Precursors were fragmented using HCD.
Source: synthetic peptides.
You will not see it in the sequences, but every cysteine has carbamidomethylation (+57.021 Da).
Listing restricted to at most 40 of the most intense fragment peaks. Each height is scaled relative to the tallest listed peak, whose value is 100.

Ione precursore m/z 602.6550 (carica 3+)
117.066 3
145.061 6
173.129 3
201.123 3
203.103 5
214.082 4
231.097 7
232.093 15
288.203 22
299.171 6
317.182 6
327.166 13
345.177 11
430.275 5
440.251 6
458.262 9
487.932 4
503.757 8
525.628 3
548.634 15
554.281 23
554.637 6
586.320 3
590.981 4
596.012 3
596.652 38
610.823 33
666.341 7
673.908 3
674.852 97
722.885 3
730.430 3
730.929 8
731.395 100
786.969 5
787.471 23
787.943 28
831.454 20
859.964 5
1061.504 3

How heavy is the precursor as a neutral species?
By the relation M = (m/z − 1.00728) × 3, M is 1804.943 Da.

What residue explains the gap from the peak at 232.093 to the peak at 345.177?
The distance between the peaks is 113.084, which fits the residue mass of leucine or isoleucine (L/I), 113.084.

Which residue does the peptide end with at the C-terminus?
Arginine [R].

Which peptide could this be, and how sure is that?
SGSLLQLTFRDNADLR
P(correct): 99%

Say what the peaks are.
117.066 → a2
145.061 → b2
173.129 → int SL-CO
201.123 → int SL
214.082 → b3-H2O
232.093 → b3
288.203 → y2
317.182 → a4
327.166 → b4-H2O
345.177 → b4
440.251 → b5-H2O
458.262 → b5
503.757 → y8++
525.628 → y13+++
554.281 → y9++
554.637 → y14+++
586.320 → b6
596.652 → precursor-H2O+++
610.823 → y10++
666.341 → y11-NH3++
674.852 → y11++
722.885 → y12-NH3++
731.395 → y12++
787.943 → y13++
831.454 → y14++
859.964 → y15++